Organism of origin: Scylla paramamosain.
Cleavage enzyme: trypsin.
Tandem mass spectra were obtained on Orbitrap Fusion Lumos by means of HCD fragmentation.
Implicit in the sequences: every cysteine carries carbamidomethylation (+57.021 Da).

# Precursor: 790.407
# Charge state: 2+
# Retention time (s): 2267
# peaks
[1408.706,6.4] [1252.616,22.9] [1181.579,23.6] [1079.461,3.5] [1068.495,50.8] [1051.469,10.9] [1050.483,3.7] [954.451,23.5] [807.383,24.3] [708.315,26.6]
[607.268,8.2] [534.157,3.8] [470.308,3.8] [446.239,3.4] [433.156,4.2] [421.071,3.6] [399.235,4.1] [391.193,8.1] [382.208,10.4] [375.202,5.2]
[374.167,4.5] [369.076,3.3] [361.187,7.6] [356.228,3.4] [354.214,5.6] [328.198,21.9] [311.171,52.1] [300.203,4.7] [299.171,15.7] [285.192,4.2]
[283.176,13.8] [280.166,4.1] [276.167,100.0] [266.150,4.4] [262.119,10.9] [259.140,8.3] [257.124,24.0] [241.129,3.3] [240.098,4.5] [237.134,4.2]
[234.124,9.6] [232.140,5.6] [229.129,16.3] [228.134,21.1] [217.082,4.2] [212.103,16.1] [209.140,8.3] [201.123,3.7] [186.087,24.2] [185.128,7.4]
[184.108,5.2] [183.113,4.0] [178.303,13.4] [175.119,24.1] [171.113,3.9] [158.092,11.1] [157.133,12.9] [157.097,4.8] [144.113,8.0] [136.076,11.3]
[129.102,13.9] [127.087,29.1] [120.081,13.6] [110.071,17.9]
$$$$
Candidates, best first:
1) K(+43.01)GVAINFVTSEDTR - 80%
2) (+43.01)-KGVAINFVTSEDTR - 10%
Precursor neutral mass: 1578.799 Da
Fragment annotation, assuming the first: 175.119 (y1), 276.167 (y2), 391.193 (y3), 607.268 (y5), 708.315 (y6), 807.383 (y7), 954.451 (y8), 1068.495 (y9), 1181.579 (y10), 1252.616 (y11), 1408.706 (y13), 229.129 (b2), 328.198 (b3), 399.235 (b4), 158.092 (y1-NH3), 259.140 (y2-NH3), 374.167 (y3-NH3), 1050.483 (y9-H2O), 1051.469 (y9-NH3), 212.103 (b2-NH3), 311.171 (b3-NH3), 382.208 (b4-NH3), 144.113 (a1), 300.203 (a3), 129.102 (int GV-CO), 157.097 (int GV), 157.133 (int AI-CO), 171.113 (int VA), 183.113 (int VT-H2O), 185.128 (int AI), 201.123 (int VT), 217.082 (int SE), 228.134 (int IN), 234.124 (int NF-CO), 262.119 (int NF), 299.171 (int AIN), 361.187 (int NFV), 375.202 (int INF), 433.156 (int TSED), 446.239 (int AINF), 120.081 (immonium F)